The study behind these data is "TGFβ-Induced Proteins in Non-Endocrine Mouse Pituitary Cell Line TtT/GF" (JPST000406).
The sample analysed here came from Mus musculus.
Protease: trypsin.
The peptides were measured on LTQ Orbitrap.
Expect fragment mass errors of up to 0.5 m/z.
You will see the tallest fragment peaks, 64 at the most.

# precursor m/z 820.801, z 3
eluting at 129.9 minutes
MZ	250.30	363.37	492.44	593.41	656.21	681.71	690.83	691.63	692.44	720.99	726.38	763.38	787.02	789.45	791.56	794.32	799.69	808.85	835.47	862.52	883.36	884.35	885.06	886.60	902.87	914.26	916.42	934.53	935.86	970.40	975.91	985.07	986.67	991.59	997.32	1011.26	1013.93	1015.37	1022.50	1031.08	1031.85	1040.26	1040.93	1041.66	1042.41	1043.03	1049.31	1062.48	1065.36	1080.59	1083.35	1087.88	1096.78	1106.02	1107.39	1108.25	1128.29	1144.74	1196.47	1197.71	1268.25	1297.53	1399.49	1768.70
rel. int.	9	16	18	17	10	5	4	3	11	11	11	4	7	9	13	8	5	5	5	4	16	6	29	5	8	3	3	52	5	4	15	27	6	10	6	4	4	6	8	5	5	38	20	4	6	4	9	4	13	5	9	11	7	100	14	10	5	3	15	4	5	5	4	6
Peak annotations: y2 +PK(+6.02) = 250.30 | y3 +I = 363.37 | y4 +E = 492.44 | y5 +T = 593.41 | y6 +V = 692.44 | y7 +V = 791.56 | y8 +A = 862.52 | y9 +E = 991.59 | y10 +A = 1062.48 | y15^2+ = 789.45 | y18^2+ +GVA = 902.87 | y21^2+ +DAA = 1031.85 | y22^2+ +L = 1087.88 | y23^2+ +L = 1144.74 | b7 = 656.21 | b10 +GVA = 883.36 | b11 +S = 970.40 | b13 +LL = 1196.47 | b18^2+ = 835.47 | b19^2+ +V = 885.06 | b20^2+ +V = 934.53 | b21^2+ +T = 985.07 | b23^2+ +EI = 1106.02 | b9-H2O = 794.32 | b15-H2O^2+ = 690.83 | b16-H2O^2+ = 726.38 | b21-H2O^2+ = 975.91 | b22-H2O^2+ = 1040.26 | b10 M+1 = 884.35
Hits:
* TALLDAAGVASLLTTAEAVVTEIPK(+6.02), probability 0.99
PTMs: a heavy SILAC label on K25 | Share of listed intensity explained: 68% | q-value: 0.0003 | Source protein: 60 kDa heat shock protein, mitochondrial (Hspd1, P63038) | Position in protein: 527-551 | Species: Mus musculus | Observed mass: 2459.381 Da